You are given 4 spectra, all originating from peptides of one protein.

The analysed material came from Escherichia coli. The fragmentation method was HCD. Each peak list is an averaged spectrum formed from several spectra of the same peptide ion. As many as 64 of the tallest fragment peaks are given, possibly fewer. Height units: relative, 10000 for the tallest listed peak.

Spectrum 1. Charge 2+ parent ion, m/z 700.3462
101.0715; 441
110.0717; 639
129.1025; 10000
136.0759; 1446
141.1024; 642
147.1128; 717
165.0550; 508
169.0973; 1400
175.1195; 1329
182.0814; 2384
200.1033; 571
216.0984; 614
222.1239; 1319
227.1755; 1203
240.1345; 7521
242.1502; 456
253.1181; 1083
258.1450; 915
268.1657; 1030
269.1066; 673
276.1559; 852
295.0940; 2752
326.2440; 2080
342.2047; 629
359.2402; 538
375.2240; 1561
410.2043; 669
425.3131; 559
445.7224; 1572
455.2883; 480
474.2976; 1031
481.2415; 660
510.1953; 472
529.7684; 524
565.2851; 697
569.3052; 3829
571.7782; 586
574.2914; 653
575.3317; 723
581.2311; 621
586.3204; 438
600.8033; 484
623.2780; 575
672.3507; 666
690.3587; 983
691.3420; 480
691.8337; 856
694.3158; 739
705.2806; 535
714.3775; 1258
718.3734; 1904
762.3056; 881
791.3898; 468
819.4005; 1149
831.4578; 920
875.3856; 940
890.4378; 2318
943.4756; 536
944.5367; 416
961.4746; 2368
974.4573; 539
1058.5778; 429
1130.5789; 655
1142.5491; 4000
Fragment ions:
y1	182.08
y2	253.12
y6	705.28
y7	762.31
y8	875.39
y9	974.46
y11	1142.55
y11(2+)	571.78
b2	258.15
b11(2+)	574.29
b2-H2O	240.13
b10-H2O(2+)	529.77
b11-H2O(2+)	565.29
b12-H2O(2+)	600.80
prec-H2O(2+)	691.34
prec-NH3(2+)	691.83
internal PAV	268.17
internal PAVLGH	575.33
Imm-H	110.07
Imm-Y	136.08
First choice: EKPAVLGHDEAAY
Conf.: 99%
Other candidates: none found

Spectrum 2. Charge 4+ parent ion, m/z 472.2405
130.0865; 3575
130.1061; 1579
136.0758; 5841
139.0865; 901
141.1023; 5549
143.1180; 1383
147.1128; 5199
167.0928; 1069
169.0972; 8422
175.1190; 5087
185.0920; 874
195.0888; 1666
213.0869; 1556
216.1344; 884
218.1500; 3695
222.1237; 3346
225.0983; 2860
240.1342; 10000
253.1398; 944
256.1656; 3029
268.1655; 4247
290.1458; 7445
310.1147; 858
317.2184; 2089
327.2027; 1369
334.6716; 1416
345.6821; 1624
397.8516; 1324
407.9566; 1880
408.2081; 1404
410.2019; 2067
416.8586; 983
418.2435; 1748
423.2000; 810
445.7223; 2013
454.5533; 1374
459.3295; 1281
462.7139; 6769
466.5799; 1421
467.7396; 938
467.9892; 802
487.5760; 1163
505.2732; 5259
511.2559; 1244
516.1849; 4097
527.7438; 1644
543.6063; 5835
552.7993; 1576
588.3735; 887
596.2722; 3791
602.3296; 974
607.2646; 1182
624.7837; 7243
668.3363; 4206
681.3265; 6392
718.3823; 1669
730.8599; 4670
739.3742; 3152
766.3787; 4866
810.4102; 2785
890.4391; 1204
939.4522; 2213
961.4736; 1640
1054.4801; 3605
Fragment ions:
y1	175.12
y2	290.15
y3	418.24
y4	505.27
y4(2+)	253.14
y4(3+)	169.10
y5	668.34
y5(2+)	334.67
y6	739.37
y7	810.41
y8	939.45
y9	1054.48
y9(2+)	527.74
y10(2+)	596.27
y10(3+)	397.85
y11(2+)	624.78
y11(3+)	416.86
y12(2+)	681.33
y12(3+)	454.55
y13(2+)	730.86
y13(3+)	487.58
y14(2+)	766.38
y14(3+)	511.26
y15(3+)	543.61
y15(4+)	407.96
b2-H2O	240.13
a3	327.20
prec-H2O(4+)	467.74
prec-NH3(4+)	467.99
internal GH-CO	167.09
internal GH	195.09
internal SK	216.13
internal PAV	268.17
internal GHD	310.11
internal LGHD	423.20
Imm-Y	136.08
y15(4+) iso1	408.21
First choice: EKPAVLGHDEAAYSKN(+0.98)R
Conf.: 99%
Other candidates: none found

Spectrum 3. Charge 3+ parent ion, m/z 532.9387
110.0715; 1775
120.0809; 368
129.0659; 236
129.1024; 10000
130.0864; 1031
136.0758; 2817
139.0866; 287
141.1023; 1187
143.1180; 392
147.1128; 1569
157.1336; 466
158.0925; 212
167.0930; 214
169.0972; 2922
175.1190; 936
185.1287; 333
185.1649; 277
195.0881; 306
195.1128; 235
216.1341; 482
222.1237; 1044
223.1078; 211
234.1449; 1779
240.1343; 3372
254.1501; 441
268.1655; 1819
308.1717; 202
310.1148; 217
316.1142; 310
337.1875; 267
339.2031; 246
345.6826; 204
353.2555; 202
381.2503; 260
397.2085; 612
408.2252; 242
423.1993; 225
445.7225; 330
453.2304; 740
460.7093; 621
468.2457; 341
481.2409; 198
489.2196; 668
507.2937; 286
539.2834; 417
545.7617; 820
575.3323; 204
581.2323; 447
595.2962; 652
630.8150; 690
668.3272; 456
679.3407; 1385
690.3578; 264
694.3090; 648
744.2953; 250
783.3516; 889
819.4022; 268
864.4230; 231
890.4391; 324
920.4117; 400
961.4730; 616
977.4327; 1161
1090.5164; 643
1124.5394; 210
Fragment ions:
y1	147.11
y2	234.14
y3	397.21
y4	468.25
y5	539.28
y6	668.33
y7	783.35
y8	920.41
y8(2+)	460.71
y9	977.43
y9(2+)	489.22
y10	1090.52
y10(2+)	545.76
y11(2+)	595.30
y12(2+)	630.82
y13(2+)	679.34
y13(3+)	453.23
b2	240.13
b3	337.19
b3(2+)	169.10
b4	408.23
b5	507.29
b5(2+)	254.15
b7(2+)	339.20
y1-H2O	129.10
y1-NH3	130.09
y2-H2O	216.13
b2-H2O	222.12
b2-NH3	223.11
internal GH-CO	167.09
internal GH	195.09
internal PAV	268.17
internal LGH	308.17
internal GHD	310.11
internal DEA	316.11
internal PAVL	381.25
internal LGHD	423.20
internal PAVLGH	575.33
Imm-H	110.07
Imm-Y	136.08
First choice: E(-18.01)KPAVLGHDEAAYSK
Conf.: 99%
Other candidates: none found

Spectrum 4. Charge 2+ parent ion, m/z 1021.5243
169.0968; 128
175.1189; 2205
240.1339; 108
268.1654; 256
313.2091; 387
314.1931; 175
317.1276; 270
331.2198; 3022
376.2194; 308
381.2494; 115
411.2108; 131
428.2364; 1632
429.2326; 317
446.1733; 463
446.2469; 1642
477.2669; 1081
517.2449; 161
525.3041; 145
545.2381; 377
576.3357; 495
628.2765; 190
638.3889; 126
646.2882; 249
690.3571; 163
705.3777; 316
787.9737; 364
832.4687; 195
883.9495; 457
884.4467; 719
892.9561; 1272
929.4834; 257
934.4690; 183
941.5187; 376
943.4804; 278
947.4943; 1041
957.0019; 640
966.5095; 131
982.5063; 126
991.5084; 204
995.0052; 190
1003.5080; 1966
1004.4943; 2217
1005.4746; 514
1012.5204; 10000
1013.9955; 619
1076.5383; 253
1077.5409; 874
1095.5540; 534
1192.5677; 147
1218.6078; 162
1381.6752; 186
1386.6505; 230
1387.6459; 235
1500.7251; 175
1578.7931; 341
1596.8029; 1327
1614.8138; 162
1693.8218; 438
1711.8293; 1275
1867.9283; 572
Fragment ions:
y1	175.12
y2	331.22
y3	446.25
y8	966.51
y9	1095.55
y16(2+)	892.96
y17(2+)	957.00
b5	525.30
b6	638.39
b8	832.47
b9	947.49
b10	1076.54
b12	1218.61
b13	1381.68
b15	1596.80
b16	1711.83
b17	1867.93
b17(2+)	934.47
y2-H2O	313.21
y2-NH3	314.19
y3-H2O	428.24
y9-H2O	1077.54
y10-H2O	1192.57
y12-H2O	1386.65
y12-NH3	1387.65
y13-NH3	1500.73
y16-H2O(2+)	883.95
y16-NH3(2+)	884.45
b2-H2O	240.13
b9-H2O	929.48
b15-H2O	1578.79
b16-H2O	1693.82
prec-H2O(2+)	1012.52
internal PA	169.10
internal PAV	268.17
internal PAVL	381.25
y3-H2O iso1	429.23
First choice: EKPAVLGHDEAAYSKN(+0.98)RR
Conf.: 99%
Other candidates: none found

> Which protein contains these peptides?
Peptidoglycan-associated lipoprotein (pal, P0A912).

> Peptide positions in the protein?
EKPAVLGHDEAAY (151-163), EKPAVLGHDEAAYSK (151-165), EKPAVLGHDEAAYSKNR (151-167), EKPAVLGHDEAAYSKNRR (151-168).

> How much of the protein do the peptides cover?
The sequence coverage is 18 of 173 residues, equal to 10%.